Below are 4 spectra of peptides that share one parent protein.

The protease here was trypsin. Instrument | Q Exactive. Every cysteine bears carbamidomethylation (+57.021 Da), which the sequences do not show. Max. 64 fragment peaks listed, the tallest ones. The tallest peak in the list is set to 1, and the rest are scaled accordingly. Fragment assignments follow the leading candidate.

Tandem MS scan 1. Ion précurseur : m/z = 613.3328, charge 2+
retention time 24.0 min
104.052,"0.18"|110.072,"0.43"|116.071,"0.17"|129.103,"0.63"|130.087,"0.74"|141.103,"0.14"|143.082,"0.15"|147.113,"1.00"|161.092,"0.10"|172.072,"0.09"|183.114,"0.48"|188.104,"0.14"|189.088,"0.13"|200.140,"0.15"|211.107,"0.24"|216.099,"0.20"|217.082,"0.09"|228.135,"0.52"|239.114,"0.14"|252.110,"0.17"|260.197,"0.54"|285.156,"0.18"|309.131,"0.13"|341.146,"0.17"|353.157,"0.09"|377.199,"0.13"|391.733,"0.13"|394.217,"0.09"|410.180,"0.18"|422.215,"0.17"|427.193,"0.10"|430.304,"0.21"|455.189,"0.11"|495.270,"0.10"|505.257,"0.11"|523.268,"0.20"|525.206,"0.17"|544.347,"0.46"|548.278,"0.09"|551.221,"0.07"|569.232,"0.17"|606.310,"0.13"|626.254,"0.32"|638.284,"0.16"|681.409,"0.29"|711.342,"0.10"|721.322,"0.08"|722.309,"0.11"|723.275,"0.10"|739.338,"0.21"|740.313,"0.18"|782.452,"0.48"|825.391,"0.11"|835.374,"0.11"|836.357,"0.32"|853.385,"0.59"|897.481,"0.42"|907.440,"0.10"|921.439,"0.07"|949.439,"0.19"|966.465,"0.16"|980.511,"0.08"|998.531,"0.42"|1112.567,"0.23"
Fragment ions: y1 (147.113), y2 (260.197), y4 (430.304), y5 (544.347), y6 (681.409), y7 (782.452), y7^2 (391.733), y8 (897.481), y9 (998.531), y10 (1112.567), b2 (228.135), b8 (853.385), b8^2 (427.193), b9 (966.465), y1-H2O (129.103), y1-NH3 (130.087), y9-H2O (980.511), y10-NH3^2 (548.278), b2-NH3 (211.107), b8-H2O (835.374), b8-NH3 (836.357), b9-NH3 (949.439), a2 (200.140), a8 (825.391), internal NG (172.072), internal NT-CO (188.104), internal TD-CO (189.088), internal NT (216.099), internal TD (217.082), internal TH (239.114), internal HN (252.110), internal NGI (285.156), internal HNG (309.131), internal THN (353.157), internal THNG (410.180), internal HNGI (422.215), internal TDTH (455.189), imm. H (110.072)
Match: INTDTHNGIIK [99%]

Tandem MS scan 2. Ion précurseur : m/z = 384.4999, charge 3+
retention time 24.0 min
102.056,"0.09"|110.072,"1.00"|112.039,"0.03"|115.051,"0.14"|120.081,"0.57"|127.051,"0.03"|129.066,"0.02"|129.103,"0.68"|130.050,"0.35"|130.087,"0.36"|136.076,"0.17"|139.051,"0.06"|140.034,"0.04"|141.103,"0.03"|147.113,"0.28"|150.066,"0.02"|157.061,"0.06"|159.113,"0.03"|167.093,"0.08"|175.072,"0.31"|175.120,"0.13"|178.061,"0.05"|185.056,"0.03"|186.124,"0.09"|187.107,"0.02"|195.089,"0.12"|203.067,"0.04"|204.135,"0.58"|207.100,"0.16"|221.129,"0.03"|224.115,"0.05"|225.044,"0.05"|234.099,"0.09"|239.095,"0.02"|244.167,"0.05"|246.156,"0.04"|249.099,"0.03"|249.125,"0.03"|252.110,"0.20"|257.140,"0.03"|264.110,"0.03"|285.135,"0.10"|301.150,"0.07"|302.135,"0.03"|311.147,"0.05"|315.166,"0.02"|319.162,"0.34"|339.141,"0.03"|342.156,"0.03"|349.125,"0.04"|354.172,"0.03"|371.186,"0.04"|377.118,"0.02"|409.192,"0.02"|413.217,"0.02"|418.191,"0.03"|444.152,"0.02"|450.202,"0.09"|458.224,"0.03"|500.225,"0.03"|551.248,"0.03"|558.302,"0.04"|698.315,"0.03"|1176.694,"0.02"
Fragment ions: y1 (147.113), y2 (204.135), y3 (319.162), y4 (450.202), y5 (551.248), y6 (698.315), y7^2 (418.191), b2 (203.067), y1-H2O (129.103), y1-NH3 (130.087), y2-H2O (186.124), y2-NH3 (187.107), y3-H2O (301.150), y3-NH3 (302.135), y7-H2O^2 (409.192), b2-H2O (185.056), a2 (175.072), internal GG (115.051), internal GH-CO (167.093), internal GH (195.089), internal FT-CO (221.129), internal FT (249.125), internal GGH (252.110), internal HF-CO (257.140), internal HF (285.135), internal SGGH (339.141), internal GHF (342.156), imm. H (110.072), imm. F (120.081)
Match: DSGGHFTMDGK [99%]

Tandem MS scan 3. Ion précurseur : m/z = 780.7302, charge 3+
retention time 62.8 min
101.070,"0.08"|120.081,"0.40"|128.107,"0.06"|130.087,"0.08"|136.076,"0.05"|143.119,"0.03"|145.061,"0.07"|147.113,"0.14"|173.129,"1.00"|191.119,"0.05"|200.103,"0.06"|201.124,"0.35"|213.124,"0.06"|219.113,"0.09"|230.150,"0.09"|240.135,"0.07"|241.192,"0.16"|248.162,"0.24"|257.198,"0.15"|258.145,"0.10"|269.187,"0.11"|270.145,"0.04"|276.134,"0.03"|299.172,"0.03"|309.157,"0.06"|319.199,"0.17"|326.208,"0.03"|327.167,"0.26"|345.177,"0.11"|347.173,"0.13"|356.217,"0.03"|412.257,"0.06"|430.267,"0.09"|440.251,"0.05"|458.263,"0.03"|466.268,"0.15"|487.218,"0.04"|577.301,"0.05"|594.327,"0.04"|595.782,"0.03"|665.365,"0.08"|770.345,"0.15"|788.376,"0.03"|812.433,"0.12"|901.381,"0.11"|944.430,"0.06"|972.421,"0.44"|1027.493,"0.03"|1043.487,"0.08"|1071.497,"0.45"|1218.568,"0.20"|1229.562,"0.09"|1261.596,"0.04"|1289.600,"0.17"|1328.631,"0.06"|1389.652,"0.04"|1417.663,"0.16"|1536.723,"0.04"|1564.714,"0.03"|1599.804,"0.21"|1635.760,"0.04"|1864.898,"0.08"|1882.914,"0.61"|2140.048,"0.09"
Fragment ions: y1 (147.113), y2 (248.162), y3 (319.199), y4 (466.268), y5 (594.327), y6 (665.365), y7 (812.433), y14 (1599.804), y17 (1882.914), y20 (2140.048), b2 (201.124), b4 (345.177), b5 (458.263), y1-NH3 (130.087), y2-H2O (230.150), y5-NH3 (577.301), y17-H2O (1864.898), b3-H2O (270.145), b4-H2O (327.167), b5-H2O (440.251), a2 (173.129), a5 (430.267), internal SG (145.061), internal FA-CO (191.119), internal AQ (200.103), internal FA (219.113), internal LSG-H2O (240.135), internal LSG (258.145), internal QF (276.134), internal FAQ (347.173), imm. Q (101.070), imm. F (120.081)
Match: SLSGLPADNRTDMAVFAQFATK [98%]

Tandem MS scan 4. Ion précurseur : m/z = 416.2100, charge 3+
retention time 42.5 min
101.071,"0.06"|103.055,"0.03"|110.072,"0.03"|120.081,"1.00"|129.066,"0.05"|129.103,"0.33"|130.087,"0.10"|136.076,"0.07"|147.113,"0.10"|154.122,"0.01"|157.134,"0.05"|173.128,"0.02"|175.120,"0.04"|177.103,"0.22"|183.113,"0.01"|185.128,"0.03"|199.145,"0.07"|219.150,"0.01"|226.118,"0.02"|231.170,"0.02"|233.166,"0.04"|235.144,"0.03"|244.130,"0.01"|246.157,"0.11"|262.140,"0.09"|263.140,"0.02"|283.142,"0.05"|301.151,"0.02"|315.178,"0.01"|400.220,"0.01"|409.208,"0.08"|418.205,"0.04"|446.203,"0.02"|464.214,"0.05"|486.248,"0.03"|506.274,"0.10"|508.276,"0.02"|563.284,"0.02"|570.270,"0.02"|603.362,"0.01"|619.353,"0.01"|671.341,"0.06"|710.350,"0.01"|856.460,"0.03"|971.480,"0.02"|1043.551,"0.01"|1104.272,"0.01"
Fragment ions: y1 (147.113), y2 (262.140), y3 (409.208), y4 (508.276), y5 (671.341), y6^2 (400.220), y7 (856.460), y8 (971.480), y8^2 (486.248), b2 (129.066), y1-H2O (129.103), y1-NH3 (130.087), y2-H2O (244.130), a2 (101.071), internal YV-CO (235.144), internal YV (263.140), internal DGK (301.151), internal DGKY (464.214), imm. F (120.081), imm. Y (136.076)
Match: AGFDGKYVFDK [99%]

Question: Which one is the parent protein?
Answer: Major surface protein (HMPREF9195_00983, A0AA87NTL4, Treponema medium).

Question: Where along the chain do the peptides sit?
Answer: DSGGHFTMDGK (101-111), AGFDGKYVFDK (320-330), SLSGLPADNRTDMAVFAQFATK (362-383), INTDTHNGIIK (478-488).

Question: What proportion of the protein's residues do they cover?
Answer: The peptides cover 55 of the 508 residues, i.e. 11%.